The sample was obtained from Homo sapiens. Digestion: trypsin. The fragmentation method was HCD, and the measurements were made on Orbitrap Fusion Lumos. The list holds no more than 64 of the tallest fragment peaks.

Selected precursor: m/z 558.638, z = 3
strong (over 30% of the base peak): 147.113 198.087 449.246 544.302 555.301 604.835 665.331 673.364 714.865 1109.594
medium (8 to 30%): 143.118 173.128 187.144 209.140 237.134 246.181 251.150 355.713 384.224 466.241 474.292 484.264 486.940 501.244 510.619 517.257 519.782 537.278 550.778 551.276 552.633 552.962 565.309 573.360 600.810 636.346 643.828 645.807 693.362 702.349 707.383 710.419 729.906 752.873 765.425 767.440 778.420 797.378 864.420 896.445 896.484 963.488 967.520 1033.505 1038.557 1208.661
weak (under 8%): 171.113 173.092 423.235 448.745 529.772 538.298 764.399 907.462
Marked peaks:
m/z 673.364: y13 2+
m/z 665.331: b13 2+
m/z 449.246: y13 3+
m/z 604.835: y12 2+
m/z 198.087: b2-H2O
m/z 714.865: b14 2+
m/z 1109.594: y11
m/z 555.301: y11 2+
m/z 147.113: y1
m/z 767.440: y7
m/z 486.940: y14 3+
m/z 384.224: y7 2+
m/z 466.241: b4
m/z 573.360: y5
m/z 551.276: b11 2+
m/z 143.118: int. VA-CO
m/z 552.962: parent-NH3 3+
m/z 510.619: y15 3+
m/z 565.309: b5
m/z 707.383: b7
m/z 237.134: int. HV
m/z 729.906: y14 2+
m/z 355.713: y6 2+
m/z 778.420: b8
m/z 896.484: y8
m/z 636.346: b6
m/z 519.782: y10 2+
m/z 474.292: y4
m/z 209.140: int. HV-CO
m/z 246.181: y2
m/z 967.520: y9
m/z 1038.557: y10
m/z 600.810: b12 2+
m/z 710.419: y6
m/z 1208.661: y12
m/z 484.264: y9 2+
m/z 552.633: parent-H2O 3+
m/z 765.425: y15 2+
m/z 173.128: y3 2+
m/z 251.150: int. LH
m/z 764.399: b15 2+
m/z 448.745: y8 2+
m/z 171.113: int. VA
m/z 907.462: b9
Proposed peptide: [Carbamyl]-TALHVAAAEGHVEVVK
Conf.: highly likely
PTMs: carbamylation on the N-terminus
Protein match: Glutaminase kidney isoform, mitochondrial (GLS, O94925)
Location: 588-603